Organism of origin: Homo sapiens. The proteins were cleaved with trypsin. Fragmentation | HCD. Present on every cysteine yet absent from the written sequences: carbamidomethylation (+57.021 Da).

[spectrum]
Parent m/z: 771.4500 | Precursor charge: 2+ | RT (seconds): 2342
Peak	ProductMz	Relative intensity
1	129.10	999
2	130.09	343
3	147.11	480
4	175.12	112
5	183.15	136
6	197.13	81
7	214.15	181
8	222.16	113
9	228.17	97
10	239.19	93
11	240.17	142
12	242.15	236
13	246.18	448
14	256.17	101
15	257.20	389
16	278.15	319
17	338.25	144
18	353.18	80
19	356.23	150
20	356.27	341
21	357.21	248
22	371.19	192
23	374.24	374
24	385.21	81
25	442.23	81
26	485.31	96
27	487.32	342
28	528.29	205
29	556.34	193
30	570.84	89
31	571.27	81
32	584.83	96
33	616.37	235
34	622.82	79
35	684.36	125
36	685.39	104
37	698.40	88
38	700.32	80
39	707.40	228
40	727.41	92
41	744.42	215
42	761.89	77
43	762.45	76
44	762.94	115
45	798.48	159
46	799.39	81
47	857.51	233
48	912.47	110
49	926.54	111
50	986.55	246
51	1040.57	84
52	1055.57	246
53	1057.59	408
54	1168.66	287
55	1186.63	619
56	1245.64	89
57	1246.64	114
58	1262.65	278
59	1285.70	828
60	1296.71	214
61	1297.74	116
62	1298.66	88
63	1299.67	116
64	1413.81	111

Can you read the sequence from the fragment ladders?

From precursor m/z 771.4500 and charge 2+, the neutral mass comes to 1540.885 Da.

y series, C-terminal end first, starting from the mass of water plus a proton (19.018):
y1 147.11: +128.09 = K
y2 246.18: +99.07 = V
y3 374.24: +128.06 = Q
y4 487.32: +113.08 = L/I
y5 616.37: +129.05 = E
y6 744.42: +128.05 = Q
y7 857.51: +113.09 = L/I
y8 986.55: +129.04 = a gap consistent with E
y9 1057.59: +71.04 = A
y10 1186.63: +129.04 = E
y11 1285.70: +99.07 = V
y12 1413.81: +128.11 = K
MH+ minus the last y ion: 128.08 = K

Start at 1.007 (a proton) and follow the b series from the N-terminus:
b2 257.20: +256.19 = a gap consistent with K + K
b3 356.27: +99.07 = V
b4 485.31: +129.04 = E
b5 556.34: +71.03 = A
b6 685.39: +129.05 = a gap consistent with E
b7 798.48: +113.09 = L/I
b8 926.54: +128.06 = Q
b9 1055.57: +129.03 = E
b10 1168.66: +113.09 = L/I
b11 1296.71: +128.05 = Q
End of the b ladder to MH+ - H2O: 227.17 = maybe K + V; order not shown

So far the sequence reads KKVEA[129.05]LQELQVK, with masses in place of the unread parts. L = Leu or Ile.

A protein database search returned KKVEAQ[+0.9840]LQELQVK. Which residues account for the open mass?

129.05: Q[+0.9840], 129.043 by calculation
The whole peptide comes to 1540.882 Da, against 1540.885 measured.

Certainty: very strong
Fragment ions: {"129.10": "y1-H2O", "1285.70": "y11", "1186.63": "y10", "147.11": "y1", "246.18": "y2", "1057.59": "y9", "257.20": "b2", "374.24": "y3", "130.09": "y1-NH3", "487.32": "y4", "356.27": "b3", "1168.66": "b10", "357.21": "y3-NH3", "986.55": "y8", "1055.57": "b9", "242.15": "internal-LQ", "616.37": "y5", "857.51": "y7", "707.40": "y12++", "744.42": "y6", "1296.71": "b11", "528.29": "b9++", "556.34": "b5", "371.19": "internal-Q[+0.9840]LQ", "214.15": "internal-LQ-CO", "798.48": "b7", "356.23": "y3-H2O", "338.25": "b3-H2O", "240.17": "b2-NH3", "762.94": "prec-NH3++", "926.54": "b8", "1413.81": "y12", "685.39": "b6", "228.17": "y2-H2O", "485.31": "b4", "584.83": "b10++", "239.19": "b2-H2O", "727.41": "y6-NH3", "698.40": "b12++", "1040.57": "y9-NH3", "442.23": "internal-AQ[+0.9840]LQ", "762.45": "prec-H2O++"}